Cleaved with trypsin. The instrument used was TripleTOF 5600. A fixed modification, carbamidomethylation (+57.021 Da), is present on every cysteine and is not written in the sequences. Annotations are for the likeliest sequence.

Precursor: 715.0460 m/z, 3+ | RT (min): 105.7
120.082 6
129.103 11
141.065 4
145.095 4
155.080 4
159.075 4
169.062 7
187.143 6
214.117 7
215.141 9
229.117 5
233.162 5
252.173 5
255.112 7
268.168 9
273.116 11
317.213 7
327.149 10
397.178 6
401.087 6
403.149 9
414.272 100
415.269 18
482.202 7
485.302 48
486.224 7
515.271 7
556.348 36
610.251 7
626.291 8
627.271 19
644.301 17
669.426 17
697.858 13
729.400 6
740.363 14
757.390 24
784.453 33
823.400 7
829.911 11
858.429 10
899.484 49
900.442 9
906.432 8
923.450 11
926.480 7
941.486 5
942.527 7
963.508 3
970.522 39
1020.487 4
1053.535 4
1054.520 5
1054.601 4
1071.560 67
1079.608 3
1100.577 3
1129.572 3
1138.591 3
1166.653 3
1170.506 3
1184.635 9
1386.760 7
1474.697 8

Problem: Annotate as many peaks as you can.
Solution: 414.272 (y_4), 1071.560 (y_11), 899.484 (y_9), 485.302 (y_5), 970.522 (y_10), 556.348 (y_6), 784.453 (y_8), 757.390 (b_8), 627.271 (b_7-NH3), 644.301 (b_7), 669.426 (y_7), 740.363 (b_8-NH3), 129.103 (y_1-H2O), 273.116 (b_3), 858.429 (b_9), 1184.635 (y_12), 1474.697 (b_15), 626.291 (b_7-H2O), 255.112 (b_3-H2O), 169.062 (b_2-NH3), 317.213 (y_3), 1386.760 (y_14), 214.117 (int NV), 229.117 (int DL), 941.486 (b_10-H2O), 141.065 (int SA-H2O), 155.080 (int PG), 159.075 (int SA), 1166.653 (y_12-H2O)

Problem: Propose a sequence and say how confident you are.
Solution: ANSASNVITTITADDLAAPGLK
ID confidence: 99%